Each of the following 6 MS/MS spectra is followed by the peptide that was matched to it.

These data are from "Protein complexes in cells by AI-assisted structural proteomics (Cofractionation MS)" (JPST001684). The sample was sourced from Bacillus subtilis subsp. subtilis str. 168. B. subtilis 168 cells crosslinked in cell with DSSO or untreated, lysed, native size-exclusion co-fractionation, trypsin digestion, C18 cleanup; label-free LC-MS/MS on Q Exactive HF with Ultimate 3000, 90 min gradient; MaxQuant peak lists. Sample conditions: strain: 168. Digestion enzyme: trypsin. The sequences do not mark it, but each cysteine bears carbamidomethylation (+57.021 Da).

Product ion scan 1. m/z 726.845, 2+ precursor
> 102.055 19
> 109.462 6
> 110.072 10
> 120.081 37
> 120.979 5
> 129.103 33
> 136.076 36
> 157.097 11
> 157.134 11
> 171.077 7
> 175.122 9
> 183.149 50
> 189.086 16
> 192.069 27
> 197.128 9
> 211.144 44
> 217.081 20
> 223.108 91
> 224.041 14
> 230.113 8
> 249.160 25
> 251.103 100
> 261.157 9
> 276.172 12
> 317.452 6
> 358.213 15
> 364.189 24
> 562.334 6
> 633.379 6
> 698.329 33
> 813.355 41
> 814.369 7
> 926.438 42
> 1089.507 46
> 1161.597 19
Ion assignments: 175.122 (y1+ +R), 698.329 (y6+), 813.355 (y7+ +D), 926.438 (y8+ +I), 1089.507 (y9+ +Y), 251.103 (b2+ +SY), 364.189 (b3+ +I), 223.108 (a2+), 189.086 (internal DT-CO), 217.081 (internal DT), 230.113 (internal TGA), 136.076 (Y immonium)
Assignment: SYIYIDTGAMYR
Assignment confidence: near certain
PTMs: none
Source protein: Cytidylate kinase (cmk, P38493)
Organism: Bacillus subtilis
Order not fixed by the main ion series: S1-Y2, T7-Y11

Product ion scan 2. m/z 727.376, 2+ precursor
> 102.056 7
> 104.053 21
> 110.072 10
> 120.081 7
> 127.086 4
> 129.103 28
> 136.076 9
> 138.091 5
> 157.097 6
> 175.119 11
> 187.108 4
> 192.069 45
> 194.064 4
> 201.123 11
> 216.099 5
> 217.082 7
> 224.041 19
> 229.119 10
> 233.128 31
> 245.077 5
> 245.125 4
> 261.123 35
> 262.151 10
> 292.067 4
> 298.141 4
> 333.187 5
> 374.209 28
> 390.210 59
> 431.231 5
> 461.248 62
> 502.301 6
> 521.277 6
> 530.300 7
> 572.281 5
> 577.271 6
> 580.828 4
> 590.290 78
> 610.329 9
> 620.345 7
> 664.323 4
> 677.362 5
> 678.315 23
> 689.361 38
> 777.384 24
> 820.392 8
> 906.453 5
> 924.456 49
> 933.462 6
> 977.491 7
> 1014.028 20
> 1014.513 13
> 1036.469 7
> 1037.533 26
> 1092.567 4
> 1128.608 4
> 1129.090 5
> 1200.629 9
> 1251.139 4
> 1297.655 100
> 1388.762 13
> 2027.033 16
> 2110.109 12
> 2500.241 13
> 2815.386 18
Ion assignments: 175.119 (y1+ +R), 262.151 (y2+ +S), 577.271 (y5+ +NNS), 678.315 (y6+ +T), 777.384 (y7+ +V), 924.456 (y8+ +F), 1037.533 (y9+ +L), 1297.655 (y11+ +PY), 157.097 (b2+ +GV), 530.300 (b5+ +PYL), 677.362 (b6+ +F), 245.125 (y2-NH3+), 906.453 (y8-H2O+), 129.103 (a2+), 502.301 (a5+), 374.209 (internal PYL), 521.277 (internal PYLF), 620.345 (internal PYLFV), 120.081 (F immonium), 136.076 (Y immonium)
Assignment: GVPYLFVTNNSSR
Assignment confidence: near certain
PTMs: none
Source protein: 5'-nucleotidase YutF (yutF, O32125)
Organism: Bacillus subtilis
Order not fixed by the main ion series: G1-V2, P3-Y4, N9-S11

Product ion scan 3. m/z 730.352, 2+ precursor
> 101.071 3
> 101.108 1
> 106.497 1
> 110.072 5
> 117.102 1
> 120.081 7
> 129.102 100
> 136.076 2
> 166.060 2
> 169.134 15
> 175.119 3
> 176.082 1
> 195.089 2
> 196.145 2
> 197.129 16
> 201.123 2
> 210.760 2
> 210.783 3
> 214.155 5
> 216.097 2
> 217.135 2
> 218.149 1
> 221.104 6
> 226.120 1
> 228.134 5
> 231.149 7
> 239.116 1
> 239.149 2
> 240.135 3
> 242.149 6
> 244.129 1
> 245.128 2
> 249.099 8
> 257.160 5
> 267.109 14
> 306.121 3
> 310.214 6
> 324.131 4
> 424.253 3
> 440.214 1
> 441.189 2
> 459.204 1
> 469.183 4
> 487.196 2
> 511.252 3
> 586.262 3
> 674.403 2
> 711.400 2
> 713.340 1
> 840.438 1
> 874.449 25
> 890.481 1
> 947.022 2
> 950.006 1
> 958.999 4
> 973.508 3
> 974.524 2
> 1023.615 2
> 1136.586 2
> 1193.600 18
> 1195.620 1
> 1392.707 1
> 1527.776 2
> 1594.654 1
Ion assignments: 175.119 (y1+ +R), 874.449 (y6+), 973.508 (y7+ +V), 1136.586 (y8+ +Y), 1193.600 (y9+ +G), 267.109 (b2+ +EH), 324.131 (b3+ +G), 487.196 (b4+ +Y), 586.262 (b5+ +V), 249.099 (b2-H2O+), 306.121 (b3-H2O+), 469.183 (b4-H2O+), 239.116 (a2+), 110.072 (H immonium), 136.076 (Y immonium)
Assignment: EHGYVPYYLYR
Assignment confidence: near certain
PTMs: none
Source protein: Oxygen-independent coproporphyrinogen-III oxidase-like protein HemZ (hemZ, Q796V8)
Organism: Bacillus subtilis
Order not fixed by the main ion series: E1-H2, P6-Y10

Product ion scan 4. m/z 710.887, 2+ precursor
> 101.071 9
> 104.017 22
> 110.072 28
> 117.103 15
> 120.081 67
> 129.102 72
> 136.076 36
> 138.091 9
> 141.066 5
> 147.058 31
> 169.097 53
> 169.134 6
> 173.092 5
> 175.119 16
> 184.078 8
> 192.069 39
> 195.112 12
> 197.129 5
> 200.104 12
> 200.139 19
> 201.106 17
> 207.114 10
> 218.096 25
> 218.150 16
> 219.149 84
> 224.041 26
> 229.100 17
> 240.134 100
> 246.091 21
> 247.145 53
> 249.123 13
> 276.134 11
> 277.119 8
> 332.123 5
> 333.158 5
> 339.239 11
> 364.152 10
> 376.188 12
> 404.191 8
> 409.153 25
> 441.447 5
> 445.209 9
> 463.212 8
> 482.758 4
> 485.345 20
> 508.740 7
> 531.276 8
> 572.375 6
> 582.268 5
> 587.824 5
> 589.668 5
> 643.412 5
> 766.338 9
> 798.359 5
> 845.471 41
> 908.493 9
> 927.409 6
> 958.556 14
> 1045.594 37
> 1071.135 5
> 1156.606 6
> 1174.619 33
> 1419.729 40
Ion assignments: 485.345 (y4+), 572.375 (y5+ +S), 643.412 (y6+ +A), 845.471 (y8+ +SD), 958.556 (y9+ +L), 1045.594 (y10+ +S), 1174.619 (y11+ +E), 587.824 (y11++), 247.145 (b2+ +VF), 376.188 (b3+ +E), 463.212 (b4+ +S), 129.102 (y1-H2O+), 1156.606 (y11-H2O+), 445.209 (b4-H2O+), 219.149 (a2+), 339.239 (internal PLK), 364.152 (internal FES), 120.081 (F immonium)
Assignment: VFESLSDASPLKK
Assignment confidence: near certain
PTMs: none
Source protein: 3-isopropylmalate dehydrogenase (leuB, P05645)
Organism: Bacillus subtilis
Order not fixed by the main ion series: V1-F2, S6-D7, P10-K13

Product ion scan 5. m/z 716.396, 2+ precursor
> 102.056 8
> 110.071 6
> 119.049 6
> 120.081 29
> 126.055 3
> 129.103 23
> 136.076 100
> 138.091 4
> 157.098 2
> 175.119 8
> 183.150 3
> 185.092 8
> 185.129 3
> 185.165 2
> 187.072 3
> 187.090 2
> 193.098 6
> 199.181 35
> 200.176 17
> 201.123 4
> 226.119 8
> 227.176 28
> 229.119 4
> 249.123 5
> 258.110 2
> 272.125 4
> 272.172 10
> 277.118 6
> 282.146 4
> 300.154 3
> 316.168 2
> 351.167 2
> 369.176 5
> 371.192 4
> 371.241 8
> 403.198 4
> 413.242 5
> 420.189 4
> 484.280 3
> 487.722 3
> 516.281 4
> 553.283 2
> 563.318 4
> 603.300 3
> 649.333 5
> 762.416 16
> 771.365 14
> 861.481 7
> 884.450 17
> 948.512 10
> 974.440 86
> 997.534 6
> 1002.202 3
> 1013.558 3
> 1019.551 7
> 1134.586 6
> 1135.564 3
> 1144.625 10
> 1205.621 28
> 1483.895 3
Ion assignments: 175.119 (y1+ +R), 272.172 (y2+ +P), 371.241 (y3+ +V), 649.333 (y5+ +YD), 762.416 (y6+ +L), 861.481 (y7+ +V), 948.512 (y8+ +S), 1019.551 (y9+ +A), 1134.586 (y10+ +D), 1205.621 (y11+ +A), 227.176 (b2+ +IL), 413.242 (b4+ +AD), 484.280 (b5+ +A), 199.181 (a2+), 185.129 (internal LA), 187.072 (internal AD), 258.110 (internal ADA), 300.154 (internal LAD), 371.192 (internal LADA), 136.076 (Y immonium)
Assignment: ILADASVLYDVPR
Assignment confidence: near certain
PTMs: none
Source protein: ATP-dependent RecD2 DNA helicase (recD2, O34481)
Organism: Bacillus subtilis
Order not fixed by the main ion series: Y9-D10

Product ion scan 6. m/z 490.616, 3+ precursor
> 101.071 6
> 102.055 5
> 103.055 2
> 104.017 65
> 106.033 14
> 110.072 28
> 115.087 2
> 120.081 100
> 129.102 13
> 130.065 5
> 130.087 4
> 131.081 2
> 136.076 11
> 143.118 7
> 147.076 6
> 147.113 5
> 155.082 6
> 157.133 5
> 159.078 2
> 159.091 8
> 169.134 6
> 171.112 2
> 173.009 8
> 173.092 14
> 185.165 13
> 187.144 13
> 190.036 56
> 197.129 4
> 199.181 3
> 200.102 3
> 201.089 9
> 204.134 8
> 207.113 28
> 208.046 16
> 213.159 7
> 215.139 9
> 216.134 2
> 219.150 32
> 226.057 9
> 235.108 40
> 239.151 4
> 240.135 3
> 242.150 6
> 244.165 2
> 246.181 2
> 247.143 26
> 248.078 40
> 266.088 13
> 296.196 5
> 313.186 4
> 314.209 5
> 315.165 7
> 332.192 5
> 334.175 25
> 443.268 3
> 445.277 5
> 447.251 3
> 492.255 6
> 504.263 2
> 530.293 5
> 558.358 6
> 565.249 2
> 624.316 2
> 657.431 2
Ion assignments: 204.134 (y2+ +KG), 332.192 (y3+ +Q), 445.277 (y4+ +I), 558.358 (y5+ +L), 657.431 (y6+ +V), 201.089 (b2+ +AE), 315.165 (y3-NH3+), 173.092 (a2+), 101.071 (Q immonium), 102.055 (E immonium)
Assignment: AEGIAAQATVLIQKG
Assignment confidence: very likely
PTMs: none
Source protein: 2-C-methyl-D-erythritol 2,4-cyclodiphosphate synthase (ispF, Q06756)
Organism: Bacillus subtilis
Order not fixed by the main ion series: A1-E2, G3-T9, K14-G15